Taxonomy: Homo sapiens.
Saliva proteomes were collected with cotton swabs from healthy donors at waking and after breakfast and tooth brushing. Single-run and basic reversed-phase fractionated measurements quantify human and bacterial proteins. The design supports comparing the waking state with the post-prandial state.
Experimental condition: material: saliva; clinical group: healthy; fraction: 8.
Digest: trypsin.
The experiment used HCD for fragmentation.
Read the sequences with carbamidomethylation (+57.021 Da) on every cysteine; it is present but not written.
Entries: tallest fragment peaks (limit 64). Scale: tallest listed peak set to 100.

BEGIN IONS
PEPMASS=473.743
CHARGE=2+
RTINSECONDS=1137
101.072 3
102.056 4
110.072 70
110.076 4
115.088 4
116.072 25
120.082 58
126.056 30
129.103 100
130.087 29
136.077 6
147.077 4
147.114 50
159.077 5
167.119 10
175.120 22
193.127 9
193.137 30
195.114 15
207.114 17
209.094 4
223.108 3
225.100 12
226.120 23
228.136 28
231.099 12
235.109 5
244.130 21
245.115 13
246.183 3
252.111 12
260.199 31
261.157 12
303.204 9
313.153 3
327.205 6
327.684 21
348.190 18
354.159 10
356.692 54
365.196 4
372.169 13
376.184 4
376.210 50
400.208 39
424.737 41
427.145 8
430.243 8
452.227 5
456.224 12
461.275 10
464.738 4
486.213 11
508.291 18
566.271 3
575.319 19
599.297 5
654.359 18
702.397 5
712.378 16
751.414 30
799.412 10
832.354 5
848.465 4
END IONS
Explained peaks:
  147.114 y1 +K
  261.157 y2 +N
  348.190 y3 +S
  461.275 y4 +I
  575.319 y5 +N
  712.378 y6 +H
  356.692 y6 2+
  799.412 y7 +S
  400.208 y7 2+
  235.109 b2 +FS
  372.169 b3 +H
  486.213 b4 +N
  599.297 b5 +I
  129.103 y1-H2O
  130.087 y1-NH3
  244.130 y2-NH3
  354.159 b3-H2O
  207.114 a2
  464.738 p-H2O 2+
  225.100 int SH
  228.136 int NI
  252.111 int HN
  365.196 int HNI
  452.227 int SHNI
  110.072 imm. H
  120.082 imm. F
Sequence: FSHNISNK (99%)
Molecular formula: C41H63N13O13
Cleavages seen: 7 of 7
Source protein: 1-acylglycerol-3-phosphate O-acyltransferase ABHD5 (ABHD5, Q8WTS1)
Residues: 68-75
Stretches of unproven order: none